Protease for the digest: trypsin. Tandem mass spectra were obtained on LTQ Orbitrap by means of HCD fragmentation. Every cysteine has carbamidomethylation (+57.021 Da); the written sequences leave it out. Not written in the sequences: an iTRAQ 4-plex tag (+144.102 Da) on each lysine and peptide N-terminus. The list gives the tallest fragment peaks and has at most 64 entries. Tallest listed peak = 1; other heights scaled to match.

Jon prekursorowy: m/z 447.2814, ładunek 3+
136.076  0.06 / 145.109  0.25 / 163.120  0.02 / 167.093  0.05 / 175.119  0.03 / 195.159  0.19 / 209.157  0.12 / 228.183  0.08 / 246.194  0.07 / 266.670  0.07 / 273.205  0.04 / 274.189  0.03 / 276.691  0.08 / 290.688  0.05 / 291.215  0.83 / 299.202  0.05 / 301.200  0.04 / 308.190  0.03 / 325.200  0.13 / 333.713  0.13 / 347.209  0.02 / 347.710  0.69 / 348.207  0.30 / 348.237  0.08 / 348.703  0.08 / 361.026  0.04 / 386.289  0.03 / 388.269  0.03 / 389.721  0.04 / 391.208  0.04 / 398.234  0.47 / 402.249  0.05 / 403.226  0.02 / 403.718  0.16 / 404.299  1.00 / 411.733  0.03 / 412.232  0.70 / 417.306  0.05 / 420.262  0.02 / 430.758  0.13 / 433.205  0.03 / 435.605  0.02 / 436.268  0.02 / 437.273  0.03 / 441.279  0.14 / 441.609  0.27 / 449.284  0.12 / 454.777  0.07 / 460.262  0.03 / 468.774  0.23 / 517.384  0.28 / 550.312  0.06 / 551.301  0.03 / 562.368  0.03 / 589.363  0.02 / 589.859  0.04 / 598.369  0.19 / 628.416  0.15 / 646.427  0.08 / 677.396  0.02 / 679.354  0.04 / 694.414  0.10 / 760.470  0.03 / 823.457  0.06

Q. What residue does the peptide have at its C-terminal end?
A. Lysine, written K.

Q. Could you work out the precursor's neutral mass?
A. 1338.822 Da, which is the difference m/z − 1.00728 multiplied by 3.

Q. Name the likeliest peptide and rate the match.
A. KYNELLK
How sure: near certain

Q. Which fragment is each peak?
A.
mz,ion
404.30,y2
291.22,y1
412.23,b4²⁺
347.71,b3²⁺
517.38,y3
441.61,prec-NH3³⁺
145.11,whole tag
468.77,b5²⁺
403.72,b4-NH3²⁺
628.42,y4-H2O
441.28,prec-H2O³⁺
209.16,b1²⁺
694.41,b3
646.43,y4
823.46,b4
136.08,imm(Y)
290.69,b2²⁺
417.31,b1
273.21,y1-H2O
274.19,y1-NH3
760.47,y5
460.26,b5-NH3²⁺
386.29,y2-H2O
403.23,b4-H2O²⁺

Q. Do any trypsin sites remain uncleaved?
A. Yes: after K1 (1 in all).

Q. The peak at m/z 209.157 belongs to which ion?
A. m/z 209.157 is labelled b1²⁺, which refers to the first residue (K), charge 2+.